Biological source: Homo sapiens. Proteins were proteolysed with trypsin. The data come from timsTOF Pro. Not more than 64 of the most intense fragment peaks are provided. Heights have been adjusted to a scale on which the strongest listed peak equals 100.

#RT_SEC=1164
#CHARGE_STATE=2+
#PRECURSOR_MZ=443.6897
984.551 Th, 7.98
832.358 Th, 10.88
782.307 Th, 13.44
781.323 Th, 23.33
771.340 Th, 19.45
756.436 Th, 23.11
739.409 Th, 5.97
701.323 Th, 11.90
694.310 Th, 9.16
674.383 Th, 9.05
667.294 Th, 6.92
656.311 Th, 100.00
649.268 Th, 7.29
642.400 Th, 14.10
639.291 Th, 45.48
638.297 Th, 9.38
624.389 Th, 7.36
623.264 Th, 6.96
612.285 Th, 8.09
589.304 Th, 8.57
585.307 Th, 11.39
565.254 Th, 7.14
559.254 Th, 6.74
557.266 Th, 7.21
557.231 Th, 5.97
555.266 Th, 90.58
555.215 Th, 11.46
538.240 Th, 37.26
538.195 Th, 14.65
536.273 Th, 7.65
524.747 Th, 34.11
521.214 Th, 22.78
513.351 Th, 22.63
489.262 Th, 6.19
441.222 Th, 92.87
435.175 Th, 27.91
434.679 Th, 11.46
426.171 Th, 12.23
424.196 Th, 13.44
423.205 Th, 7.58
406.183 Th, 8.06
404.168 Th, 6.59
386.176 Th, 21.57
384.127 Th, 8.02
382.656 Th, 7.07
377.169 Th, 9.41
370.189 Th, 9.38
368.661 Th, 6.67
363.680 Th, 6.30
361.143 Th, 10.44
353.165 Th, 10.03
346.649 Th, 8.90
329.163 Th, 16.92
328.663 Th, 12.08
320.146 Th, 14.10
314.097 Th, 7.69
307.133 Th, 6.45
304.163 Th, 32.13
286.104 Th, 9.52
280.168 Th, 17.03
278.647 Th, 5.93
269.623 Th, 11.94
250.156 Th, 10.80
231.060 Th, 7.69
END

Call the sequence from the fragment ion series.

A precursor at m/z 443.6897 with charge 2+ means a neutral mass of 885.365 Da.

Take water plus a proton (19.018) as the start and read the y series from the C-terminus:
y2 304.163: +285.145 = a gap, perhaps E + R, or V + W
y3 441.222: +137.059 = H
y4 555.266: +114.044 = N
y5 656.311: +101.045 = T
y6 771.340: +115.029 = D
The last y ion falls 115.03 short of MH+, which corresponds to D

Combined: DDTNH(285.145 Da). These steps give only the mass of each gap.

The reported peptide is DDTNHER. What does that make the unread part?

285.145: ER, 285.144 by calculation
Peptide mass: 885.358 Da (calculated).

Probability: 99%
Matched peaks:
304.163 y2
441.222 y3
555.266 y4
656.311 y5
328.663 y5++
771.340 y6
386.176 y6++
231.060 b2
423.205 y3-H2O
424.196 y3-NH3
538.240 y4-NH3
269.623 y4-NH3++
638.297 y5-H2O
639.291 y5-NH3
320.146 y5-NH3++
377.169 y6-H2O++
314.097 b3-H2O
434.679 parent-H2O++
435.175 parent-NH3++